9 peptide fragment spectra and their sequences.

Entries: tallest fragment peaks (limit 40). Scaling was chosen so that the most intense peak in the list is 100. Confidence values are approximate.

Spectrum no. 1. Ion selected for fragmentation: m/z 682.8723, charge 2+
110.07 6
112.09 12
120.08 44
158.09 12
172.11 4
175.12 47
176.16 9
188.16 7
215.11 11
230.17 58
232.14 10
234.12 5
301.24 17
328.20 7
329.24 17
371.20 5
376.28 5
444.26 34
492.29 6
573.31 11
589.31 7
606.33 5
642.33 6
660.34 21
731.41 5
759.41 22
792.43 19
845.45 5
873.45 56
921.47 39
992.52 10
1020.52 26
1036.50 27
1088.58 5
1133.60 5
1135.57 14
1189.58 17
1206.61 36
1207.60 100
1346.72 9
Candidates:
1) (+229.16)-VDESVNFIGR | very strong
Elemental formula: C57[13C]4H98N15[15N]O19; Theoretical neutral mass: 1363.7299 Da; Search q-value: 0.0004; Organism: Nematostella vectensis; Residues whose order the peaks leave open: none
Identified fragments:
112.09,immonium R-17
120.08,immonium F
158.09,y1-17
175.12,y1
215.11,y2-17
230.17,intact tag
232.14,y2
301.24,a1
328.20,y3-17
329.24,b1
444.26,b2
492.29,y4
573.31,b3
589.31,y5-17
606.33,y5
642.33,b4-18
660.34,b4
731.41,a5
759.41,b5
792.43,y7
845.45,a6
873.45,b6
921.47,y8
992.52,a7
1020.52,b7
1036.50,y9
1133.60,b8

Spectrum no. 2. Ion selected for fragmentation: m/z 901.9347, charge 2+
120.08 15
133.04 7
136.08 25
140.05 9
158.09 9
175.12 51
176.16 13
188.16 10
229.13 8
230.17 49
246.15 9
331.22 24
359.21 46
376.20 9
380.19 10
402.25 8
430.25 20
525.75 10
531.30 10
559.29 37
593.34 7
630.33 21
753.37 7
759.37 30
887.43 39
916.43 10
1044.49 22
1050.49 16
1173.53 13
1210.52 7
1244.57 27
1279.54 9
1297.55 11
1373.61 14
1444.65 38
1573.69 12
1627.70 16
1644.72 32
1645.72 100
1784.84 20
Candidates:
1) (+229.16)-EAEAEQYC(+57.02)SLFAR | very strong
Elemental formula: C75[13C]4H120N19[15N]O26S; Theoretical neutral mass: 1801.8508 Da; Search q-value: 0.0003; Organism: Nematostella vectensis; Residues whose order the peaks leave open: L10-F11
Identified fragments:
120.08,immonium F
133.04,immonium C(cam)
136.08,immonium Y
158.09,y1-17
175.12,y1
229.13,y2-17
230.17,intact tag
246.15,y2
331.22,a1
359.21,b1
376.20,y3-17
402.25,a2
430.25,b2
531.30,a3
559.29,b3
593.34,y5
630.33,b4
753.37,y6
759.37,b5
887.43,b6
916.43,y7
1044.49,y8
1050.49,b7
1173.53,y9
1210.52,b8
1244.57,y10
1279.54,b9-18
1297.55,b9
1373.61,y11
1444.65,y12

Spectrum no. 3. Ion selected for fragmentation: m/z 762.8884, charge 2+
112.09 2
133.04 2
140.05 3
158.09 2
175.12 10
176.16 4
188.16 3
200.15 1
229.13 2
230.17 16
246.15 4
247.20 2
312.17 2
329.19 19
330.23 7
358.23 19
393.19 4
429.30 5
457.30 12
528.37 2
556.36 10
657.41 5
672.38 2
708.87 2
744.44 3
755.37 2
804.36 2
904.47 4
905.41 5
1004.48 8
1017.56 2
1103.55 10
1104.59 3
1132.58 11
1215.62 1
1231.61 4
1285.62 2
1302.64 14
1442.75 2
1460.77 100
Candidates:
1) (+229.16)-QVVTSC(+57.02)LDM(+15.99)AR | very strong
Elemental formula: C59[13C]4H110N17[15N]O21S2; Theoretical neutral mass: 1523.7639 Da; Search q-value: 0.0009; Organism: Nematostella vectensis; Residues whose order the peaks leave open: none
Identified fragments:
112.09,immonium R-17
133.04,immonium C(cam)
158.09,y1-17
175.12,y1
229.13,y2-17
230.17,intact tag
246.15,y2
329.19,y3-64
330.23,a1
358.23,b1
393.19,y3
429.30,a2
457.30,b2
528.37,a3
556.36,b3
657.41,b4
744.44,b5
804.36,y7-64
904.47,b6
905.41,y8-64
1004.48,y9-64
1017.56,b7
1103.55,y10-64
1104.59,a8
1132.58,b8
1215.62,b9-64

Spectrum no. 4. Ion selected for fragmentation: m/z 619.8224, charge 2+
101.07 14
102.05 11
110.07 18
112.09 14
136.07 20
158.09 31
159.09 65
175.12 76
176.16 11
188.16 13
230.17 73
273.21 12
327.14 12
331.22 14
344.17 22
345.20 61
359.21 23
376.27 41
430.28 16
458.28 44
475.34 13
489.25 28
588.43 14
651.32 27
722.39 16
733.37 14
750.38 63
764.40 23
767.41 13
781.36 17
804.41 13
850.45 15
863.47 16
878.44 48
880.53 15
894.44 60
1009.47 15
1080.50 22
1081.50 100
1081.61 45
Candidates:
1) (+229.16)-DIYEQWR | strong
Elemental formula: C54[13C]4H84N13[15N]O16; Theoretical neutral mass: 1237.6294 Da; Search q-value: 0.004; Organism: Nematostella vectensis; Residues whose order the peaks leave open: Y3-E4
Identified fragments:
101.07,immonium Q
102.05,immonium E
112.09,immonium R-17
136.07,immonium Y
158.09,y1-17
159.09,immonium W
175.12,y1
230.17,intact tag
344.17,y2-17
345.20,b1
430.28,a2
458.28,b2
489.25,y3
722.39,a4
750.38,b4
781.36,y5
850.45,a5
878.44,b5
894.44,y6

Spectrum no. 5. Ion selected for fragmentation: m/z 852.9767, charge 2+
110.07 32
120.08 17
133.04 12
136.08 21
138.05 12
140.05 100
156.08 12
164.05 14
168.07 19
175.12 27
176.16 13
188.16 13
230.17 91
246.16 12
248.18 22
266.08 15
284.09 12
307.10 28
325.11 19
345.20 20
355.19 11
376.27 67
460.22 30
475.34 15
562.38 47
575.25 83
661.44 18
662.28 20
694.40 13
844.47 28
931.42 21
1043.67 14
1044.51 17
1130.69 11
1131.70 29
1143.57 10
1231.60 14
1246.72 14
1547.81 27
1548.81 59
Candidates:
1) (+229.16)-DDDSPTAIVSVK(+229.16) | very strong
Elemental formula: C68[13C]8H127N15[15N]2O26; Theoretical neutral mass: 1703.9347 Da; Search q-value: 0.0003; Organism: Nematostella vectensis; Residues whose order the peaks leave open: P5-A7
Identified fragments:
230.17,intact tag
345.20,b1
376.27,y1
460.22,b2
475.34,y2
562.38,y3
575.25,b3
661.44,y4
662.28,b4
931.42,b7
1043.67,y8
1044.51,b8
1130.69,y9
1143.57,b9

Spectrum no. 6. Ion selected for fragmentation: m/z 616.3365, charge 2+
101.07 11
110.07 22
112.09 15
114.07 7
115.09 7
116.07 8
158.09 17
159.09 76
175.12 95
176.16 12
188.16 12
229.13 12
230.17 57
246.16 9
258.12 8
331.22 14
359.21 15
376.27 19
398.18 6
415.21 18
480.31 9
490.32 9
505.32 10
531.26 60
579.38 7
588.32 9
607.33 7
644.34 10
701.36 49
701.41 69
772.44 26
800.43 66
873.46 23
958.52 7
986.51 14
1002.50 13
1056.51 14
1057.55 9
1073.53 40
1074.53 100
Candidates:
1) (+229.16)-EGDLGVWAR | very strong
Elemental formula: C52[13C]4H87N14[15N]O16; Theoretical neutral mass: 1230.6560 Da; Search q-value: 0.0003; Organism: Nematostella vectensis; Residues whose order the peaks leave open: G2-D3
Identified fragments:
112.09,immonium R-17
158.09,y1-17
159.09,immonium W
175.12,y1
229.13,y2-17
230.17,intact tag
246.16,y2
258.12,int. WA
331.22,a1
359.21,b1
415.21,y3-17
531.26,b3
588.32,y5
607.33,prec-18(2+)
644.34,b4
701.36,b5
701.41,y6
772.44,a6
800.43,b6
873.46,y8
958.52,a7
986.51,b7
1057.55,b8

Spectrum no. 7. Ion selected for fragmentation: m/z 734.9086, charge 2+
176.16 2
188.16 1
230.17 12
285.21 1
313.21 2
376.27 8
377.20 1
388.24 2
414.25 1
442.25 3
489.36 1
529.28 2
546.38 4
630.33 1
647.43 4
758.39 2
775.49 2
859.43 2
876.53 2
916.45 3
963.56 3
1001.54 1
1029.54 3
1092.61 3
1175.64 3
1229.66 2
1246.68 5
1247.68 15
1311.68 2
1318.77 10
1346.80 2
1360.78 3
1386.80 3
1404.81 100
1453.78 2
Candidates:
1) (+229.16)-M(+15.99)ESTQTGIK(+229.16) | strong
Elemental formula: C56[13C]8H111N13[15N]2O21S; Theoretical neutral mass: 1467.8009 Da; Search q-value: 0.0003; Organism: Nematostella vectensis; Residues whose order the peaks leave open: none
Identified fragments:
230.17,intact tag
376.27,y1
377.20,b1
442.25,b2-64
489.36,y2
529.28,b3-64
546.38,y3
630.33,b4-64
647.43,y4
758.39,b5-64
775.49,y5
859.43,b6-64
876.53,y6
916.45,b7-64
963.56,y7
1029.54,b8-64
1092.61,y8

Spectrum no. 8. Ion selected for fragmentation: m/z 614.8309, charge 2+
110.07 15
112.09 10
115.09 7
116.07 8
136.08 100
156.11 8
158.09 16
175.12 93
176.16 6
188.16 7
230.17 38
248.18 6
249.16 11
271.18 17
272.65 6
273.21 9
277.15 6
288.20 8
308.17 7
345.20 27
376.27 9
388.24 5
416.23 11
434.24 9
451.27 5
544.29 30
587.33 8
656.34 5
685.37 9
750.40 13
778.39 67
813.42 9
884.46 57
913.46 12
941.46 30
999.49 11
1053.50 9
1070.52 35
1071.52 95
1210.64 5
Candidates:
1) (+229.16)-DAQAYYIR | very strong
Elemental formula: C53[13C]4H86N13[15N]O16; Theoretical neutral mass: 1227.6451 Da; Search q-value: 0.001; Organism: Nematostella vectensis; Residues whose order the peaks leave open: A4-Y5
Identified fragments:
112.09,immonium R-17
136.08,immonium Y
158.09,y1-17
175.12,y1
230.17,intact tag
249.16,int. YI-28
271.18,y2-17
277.15,int. YI
288.20,y2
345.20,b1
388.24,a2
416.23,b2
434.24,y3-17
451.27,y3
544.29,b3
685.37,y5
750.40,a5
778.39,b5
813.42,y6
884.46,y7
913.46,a6
941.46,b6

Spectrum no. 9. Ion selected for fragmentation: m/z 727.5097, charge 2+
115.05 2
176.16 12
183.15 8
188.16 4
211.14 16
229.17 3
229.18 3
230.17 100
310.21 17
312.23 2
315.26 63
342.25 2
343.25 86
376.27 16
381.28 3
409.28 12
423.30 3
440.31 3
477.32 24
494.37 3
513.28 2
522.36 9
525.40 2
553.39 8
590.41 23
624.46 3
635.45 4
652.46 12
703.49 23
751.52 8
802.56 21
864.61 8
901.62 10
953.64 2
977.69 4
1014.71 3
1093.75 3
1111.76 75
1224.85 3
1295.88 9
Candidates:
1) (+229.16)-IPLVVLLTK(+229.16) | very strong
Elemental formula: C65[13C]8H130N12[15N]2O15; Theoretical neutral mass: 1453.0049 Da; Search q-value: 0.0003; Organism: Nematostella vectensis; Residues whose order the peaks leave open: none
Identified fragments:
183.15,int. PL-28
211.14,int. PL
230.17,intact tag
310.21,int. PLV
312.23,int. LVV
315.26,a1
343.25,b1
376.27,y1
409.28,int. PLVV
440.31,b2
477.32,y2
522.36,int. PLVVL
525.40,a3
553.39,b3
590.41,y3
624.46,a4
635.45,int. PLVVLL
652.46,b4
703.49,y4
751.52,b5
802.56,y5
864.61,b6
901.62,y6
977.69,b7
1014.71,y7
1093.75,y8-18
1111.76,y8

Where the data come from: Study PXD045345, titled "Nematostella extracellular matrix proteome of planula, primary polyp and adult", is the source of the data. The sample under study is from Nematostella vectensis. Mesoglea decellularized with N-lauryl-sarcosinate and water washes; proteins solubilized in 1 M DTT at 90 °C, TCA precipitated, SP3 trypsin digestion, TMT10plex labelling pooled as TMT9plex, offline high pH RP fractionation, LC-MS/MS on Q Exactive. Protease: trypsin. Instrument for these spectra: Q Exactive.